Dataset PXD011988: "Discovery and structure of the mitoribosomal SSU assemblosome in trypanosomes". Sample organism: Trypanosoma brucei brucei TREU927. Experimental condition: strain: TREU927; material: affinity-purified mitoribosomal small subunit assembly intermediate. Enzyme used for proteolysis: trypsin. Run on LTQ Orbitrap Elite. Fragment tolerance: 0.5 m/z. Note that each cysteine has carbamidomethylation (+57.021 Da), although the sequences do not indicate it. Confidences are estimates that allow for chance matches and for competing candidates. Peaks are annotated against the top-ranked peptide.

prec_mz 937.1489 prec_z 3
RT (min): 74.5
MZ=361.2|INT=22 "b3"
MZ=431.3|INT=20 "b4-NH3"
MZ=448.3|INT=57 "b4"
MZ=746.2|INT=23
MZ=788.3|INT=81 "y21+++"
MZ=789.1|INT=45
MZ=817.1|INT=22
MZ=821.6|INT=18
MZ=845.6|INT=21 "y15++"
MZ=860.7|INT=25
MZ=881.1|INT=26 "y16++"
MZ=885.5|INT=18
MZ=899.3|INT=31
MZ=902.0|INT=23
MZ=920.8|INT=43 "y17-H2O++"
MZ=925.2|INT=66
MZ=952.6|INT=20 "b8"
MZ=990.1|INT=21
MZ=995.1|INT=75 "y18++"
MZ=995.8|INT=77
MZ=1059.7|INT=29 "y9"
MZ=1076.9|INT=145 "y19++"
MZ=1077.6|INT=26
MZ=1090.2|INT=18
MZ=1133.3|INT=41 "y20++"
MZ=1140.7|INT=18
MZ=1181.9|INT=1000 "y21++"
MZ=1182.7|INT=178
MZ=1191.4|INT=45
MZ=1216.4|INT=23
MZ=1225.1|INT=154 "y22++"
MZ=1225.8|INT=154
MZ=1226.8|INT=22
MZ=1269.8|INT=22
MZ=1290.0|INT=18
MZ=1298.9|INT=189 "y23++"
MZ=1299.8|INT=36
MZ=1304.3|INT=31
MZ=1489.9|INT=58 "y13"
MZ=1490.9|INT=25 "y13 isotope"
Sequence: VNFSPIYMPALSPSMDSGIIVEWKK
Estimated confidence: confident
Lower-ranked matches: none found
PTMs: none
Theoretical neutral mass: 2808.4230 Da
Error: +0.6 ppm
Intensity explained: 68%
Protein: Dihydrolipoamide acetyltransferase, putative (Tb10.70.5380, Q38C09)
Location: 9-33
Species: Trypanosoma brucei
Measured neutral mass: 2808.425 Da
Peptide ends: one end was not made by the enzyme